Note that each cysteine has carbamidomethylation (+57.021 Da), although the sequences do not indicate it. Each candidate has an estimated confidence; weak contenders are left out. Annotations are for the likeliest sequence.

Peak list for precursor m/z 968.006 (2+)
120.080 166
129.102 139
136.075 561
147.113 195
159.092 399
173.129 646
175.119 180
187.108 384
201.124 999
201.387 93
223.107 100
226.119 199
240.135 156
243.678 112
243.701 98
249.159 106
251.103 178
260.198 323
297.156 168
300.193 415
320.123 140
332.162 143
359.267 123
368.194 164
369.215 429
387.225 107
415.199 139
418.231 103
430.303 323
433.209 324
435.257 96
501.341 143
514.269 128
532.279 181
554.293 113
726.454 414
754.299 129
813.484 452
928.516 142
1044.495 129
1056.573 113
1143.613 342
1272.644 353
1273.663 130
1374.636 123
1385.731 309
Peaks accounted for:
m/z 147.113: y1
m/z 260.198: y2
m/z 359.267: y3
m/z 430.303: y4
m/z 501.341: y5
m/z 726.454: y7
m/z 813.484: y8
m/z 928.516: y9
m/z 1056.573: y10
m/z 1143.613: y11
m/z 1272.644: y12
m/z 1385.731: y13
m/z 201.124: b2
m/z 300.193: b3
m/z 387.225: b4
m/z 129.102: y1-H2O
m/z 369.215: b4-H2O
m/z 532.279: b5-H2O
m/z 173.129: a2
m/z 187.108: internal VS
m/z 223.107: internal SY-CO
m/z 226.119: internal PQ
m/z 251.103: internal SY
m/z 297.156: internal PQA
m/z 368.194: internal PQAA
m/z 136.075: Y immonium
Peptide call: SLVSYIESQDSPQAAVLK (very high, 99%)
Mods: none
Chemical formula: C85H139N21O30
Bond coverage: 15 of 17
Residues whose order the peaks leave open: S1-L2, P12-Q13

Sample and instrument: organism=Arabidopsis thaliana. Sample details: material: seedlings; genotype: expressing LTi6b-GFP; treatment: control bait LTi6b-GFP; time: 10 days old; extract: GFP-Trap immunoprecipitation, on-bead trypsin digest. The protein sample was treated with trypsin for digestion. The spectra come from Q Exactive, and fragmentation was by HCD.